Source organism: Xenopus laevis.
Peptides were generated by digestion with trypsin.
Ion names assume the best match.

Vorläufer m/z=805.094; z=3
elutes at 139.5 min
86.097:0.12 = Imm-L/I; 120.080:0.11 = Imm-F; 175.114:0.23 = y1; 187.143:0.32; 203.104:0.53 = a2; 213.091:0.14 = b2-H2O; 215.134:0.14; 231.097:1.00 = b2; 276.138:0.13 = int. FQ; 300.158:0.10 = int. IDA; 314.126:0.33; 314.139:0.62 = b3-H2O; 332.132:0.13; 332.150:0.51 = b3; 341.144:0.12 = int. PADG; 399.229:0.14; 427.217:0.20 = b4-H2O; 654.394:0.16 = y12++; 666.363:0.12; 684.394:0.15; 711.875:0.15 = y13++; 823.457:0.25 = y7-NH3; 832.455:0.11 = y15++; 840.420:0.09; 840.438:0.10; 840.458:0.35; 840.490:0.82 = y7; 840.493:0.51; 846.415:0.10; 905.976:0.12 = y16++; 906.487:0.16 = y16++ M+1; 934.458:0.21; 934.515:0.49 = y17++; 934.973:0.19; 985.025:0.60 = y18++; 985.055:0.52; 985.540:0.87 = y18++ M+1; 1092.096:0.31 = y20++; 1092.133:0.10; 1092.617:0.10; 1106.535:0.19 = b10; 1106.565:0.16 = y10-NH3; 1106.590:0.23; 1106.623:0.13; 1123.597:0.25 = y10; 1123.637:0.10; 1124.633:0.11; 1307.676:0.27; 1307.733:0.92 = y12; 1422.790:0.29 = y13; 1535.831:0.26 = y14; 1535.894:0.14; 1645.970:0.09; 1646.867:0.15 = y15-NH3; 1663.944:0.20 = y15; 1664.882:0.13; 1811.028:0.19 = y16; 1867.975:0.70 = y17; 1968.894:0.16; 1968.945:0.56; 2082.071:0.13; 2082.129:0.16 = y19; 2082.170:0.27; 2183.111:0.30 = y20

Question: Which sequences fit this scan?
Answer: TETITGFQIDAIPADGQNPIRR
Match probability: 99%
Lower-ranked matches: none

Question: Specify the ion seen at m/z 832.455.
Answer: Assignment for m/z 832.455: y15++, i.e. the last 15 residues (QIDAIPADGQNPIRR), charge 2+.

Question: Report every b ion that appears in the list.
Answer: b2, b3 and b10.

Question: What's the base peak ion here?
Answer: The identity of the m/z 231.097 peak is b2: the first 2 residues (TE), charge 1+.